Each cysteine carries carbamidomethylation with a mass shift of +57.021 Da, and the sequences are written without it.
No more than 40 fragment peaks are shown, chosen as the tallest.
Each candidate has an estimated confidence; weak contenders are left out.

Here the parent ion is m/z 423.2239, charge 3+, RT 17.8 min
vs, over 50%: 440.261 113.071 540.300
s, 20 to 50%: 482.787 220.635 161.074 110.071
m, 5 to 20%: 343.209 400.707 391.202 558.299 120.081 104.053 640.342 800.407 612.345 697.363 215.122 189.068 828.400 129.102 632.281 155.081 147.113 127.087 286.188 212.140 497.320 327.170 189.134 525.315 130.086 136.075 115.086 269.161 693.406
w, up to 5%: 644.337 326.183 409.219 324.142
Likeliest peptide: GMDTR[+14.0157]GPVPGPR[+14.0157]
Estimated confidence: 85%
Modified residues: methylation on R5 and methylation on R12
Formula: C53H90N18O16S
Precursor error: -0.3 ppm
Matched intensity: 59%
Bonds covered: 8 of 11
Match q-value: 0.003
From protein: Cleavage stimulation factor subunit 2 (CSTF2, P33240)
Organism: Homo sapiens
Order not fixed by the main ion series: G1-M2, T4-R5, P7-V8
Assignments:
imm. M: 104.053
GP-28 internal: 127.087
GP internal: 155.081
a2: 161.074
b2: 189.068
y1: 189.134
y4^2: 220.635
y2-17: 269.161
y2: 286.188
y3-17: 326.183
y3: 343.209
y4: 440.261
y9^2: 482.787
y10^2: 540.300
b6: 632.281
y7: 693.406
a8: 800.407
b8: 828.400

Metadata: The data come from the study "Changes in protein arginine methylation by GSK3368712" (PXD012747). In terms of species, the sample is from Homo sapiens. Proteins were subjected to digestion with trypsin. Peptides were fragmented with HCD.